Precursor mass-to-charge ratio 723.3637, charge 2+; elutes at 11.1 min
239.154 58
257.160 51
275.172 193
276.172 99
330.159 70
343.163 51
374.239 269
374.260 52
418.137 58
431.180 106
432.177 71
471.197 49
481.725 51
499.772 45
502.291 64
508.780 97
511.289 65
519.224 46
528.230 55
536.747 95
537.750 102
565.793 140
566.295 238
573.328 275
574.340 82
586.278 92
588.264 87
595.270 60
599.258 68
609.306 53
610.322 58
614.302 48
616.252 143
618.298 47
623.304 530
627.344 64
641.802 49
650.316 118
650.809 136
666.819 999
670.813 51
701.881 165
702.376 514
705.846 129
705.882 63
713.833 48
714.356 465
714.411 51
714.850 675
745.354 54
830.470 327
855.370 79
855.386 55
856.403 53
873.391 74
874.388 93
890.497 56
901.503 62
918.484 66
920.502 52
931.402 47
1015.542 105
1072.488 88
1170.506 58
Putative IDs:
- ISDDNAKEAQVQK [99%]
Mods: none; Monoisotopic mass: 1444.7158 Da; Error: -2.0 ppm; Bond coverage: 12 of 12; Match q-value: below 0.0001; Source protein: Putative K(+)-stimulated pyrophosphate-energized sodium pump (hppA, A0ABY0L6L5); Residues the ladder does not order: none
Peak identities:
| m/z | ion |
|---|---|
| 257.160 | y2-H2O |
| 275.172 | y2 |
| 374.239 | y3 |
| 431.180 | b4 |
| 499.772 | y9-NH3++ |
| 502.291 | y4 |
| 528.230 | b10-NH3++ |
| 536.747 | b10++ |
| 565.793 | y10++ |
| 573.328 | y5 |
| 586.278 | b11++ |
| 588.264 | a6 |
| 614.302 | y11-H2O++ |
| 616.252 | b6 |
| 623.304 | y11++ |
| 641.802 | b12-NH3++ |
| 650.316 | b12++ |
| 666.819 | y12++ |
| 702.376 | y6 |
| 714.356 | p-H2O++ |
| 714.850 | p-NH3++ |
| 830.470 | y7 |
| 855.386 | b8-H2O |
| 873.391 | b8 |
| 901.503 | y8 |
| 1015.542 | y9 |
| 1072.488 | b10 |

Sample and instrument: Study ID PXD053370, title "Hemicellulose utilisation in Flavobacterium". The sample material stems from Flavobacterium sp. F52. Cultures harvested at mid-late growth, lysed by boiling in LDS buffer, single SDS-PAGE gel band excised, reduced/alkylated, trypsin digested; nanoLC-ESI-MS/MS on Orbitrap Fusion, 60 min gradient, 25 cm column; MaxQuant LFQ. Sample details: strain: DSM2064 (UW101); material: whole cells; medium: minimal A medium with glucose. Proteolysis: trypsin. Source instrument: Orbitrap Fusion.